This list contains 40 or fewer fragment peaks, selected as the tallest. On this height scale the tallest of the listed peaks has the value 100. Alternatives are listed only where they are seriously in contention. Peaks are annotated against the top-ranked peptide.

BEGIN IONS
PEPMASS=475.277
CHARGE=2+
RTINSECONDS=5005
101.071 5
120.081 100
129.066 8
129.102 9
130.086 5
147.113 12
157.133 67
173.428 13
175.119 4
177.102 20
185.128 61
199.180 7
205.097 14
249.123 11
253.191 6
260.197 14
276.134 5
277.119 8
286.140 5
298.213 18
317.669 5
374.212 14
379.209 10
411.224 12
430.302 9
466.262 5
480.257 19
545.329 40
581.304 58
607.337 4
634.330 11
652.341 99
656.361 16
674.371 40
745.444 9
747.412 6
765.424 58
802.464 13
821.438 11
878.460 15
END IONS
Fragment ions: imm. F = 120.081, a2 = 157.133, y1 = 175.119, int(FG-CO) = 177.102, b2 = 185.128, int(FG) = 205.097, int(TF) = 249.123, b3 = 298.213, y6-H2O^2+ = 317.669, y7-H2O^2+ = 374.212, y3 = 379.209, y4 = 480.257, y5 = 581.304, y6-H2O = 634.330, y6 = 652.341, y7-H2O = 747.412, y7 = 765.424
Possible peptides:
1) ALIATTFGR [0.99]
Formula: C43H72N12O12; Theoretical neutral mass: 948.5393 Da; Intensity explained: 68%; Neutral mass: 948.539 Da

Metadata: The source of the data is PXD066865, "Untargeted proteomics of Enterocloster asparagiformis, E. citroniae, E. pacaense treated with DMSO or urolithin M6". The sample: material: cell lysate; treatment: vehicle (DMSO); time: 4 h. Proteins were proteolysed with trypsin. Source instrument: Orbitrap Fusion.